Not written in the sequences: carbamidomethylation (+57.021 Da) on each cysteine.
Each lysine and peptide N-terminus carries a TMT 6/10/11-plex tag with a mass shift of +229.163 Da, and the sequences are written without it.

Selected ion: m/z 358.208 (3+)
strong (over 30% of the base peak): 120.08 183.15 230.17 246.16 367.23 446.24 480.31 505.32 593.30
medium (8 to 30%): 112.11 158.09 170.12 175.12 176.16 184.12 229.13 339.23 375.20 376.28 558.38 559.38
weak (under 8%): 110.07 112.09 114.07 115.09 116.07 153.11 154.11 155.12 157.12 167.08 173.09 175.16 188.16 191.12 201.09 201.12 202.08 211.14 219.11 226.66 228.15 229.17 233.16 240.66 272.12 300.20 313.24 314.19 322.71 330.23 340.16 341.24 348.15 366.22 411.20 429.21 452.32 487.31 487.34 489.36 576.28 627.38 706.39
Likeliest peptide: HLFAEAR [0.99]
Modified residues: only the fixed ones
Calculated mass: 1071.6028 Da
From protein: Uncharacterized protein (EU348_16240, A0A411DQI2)
Precursor neutral mass: 1071.602 Da
Specificity: one end was not made by the enzyme
Residues the ladder does not order: none
Peak identities: 110.07: imm. H | 112.09: imm. R-NH3 | 120.08: imm. F | 158.09: y1-NH3 | 173.09: int(AE-CO) | 175.12: y1 | 184.12: b1++ | 191.12: int(FA-CO) | 201.09: int(AE) | 219.11: int(FA) | 229.13: y2-NH3 | 230.17: tag ion | 240.66: b2++ | 246.16: y2 | 272.12: int(AEA) | 314.19: b3++ | 339.23: a1 | 348.15: int(FAE) | 367.23: b1 | 375.20: y3 | 429.21: y4-NH3 | 446.24: y4 | 452.32: a2 | 480.31: b2 | 576.28: y5-NH3 | 593.30: y5 | 627.38: b3 | 706.39: y6

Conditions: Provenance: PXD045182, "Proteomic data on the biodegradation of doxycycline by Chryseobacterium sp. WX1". Sample origin: Chryseobacterium sp. P567. Experimental condition: strain: WX1; material: cells; time: 24 h; medium: doxycycline degradation medium. Digestion: trypsin. Mass spectrometer Orbitrap Exploris 480, fragmentation HCD.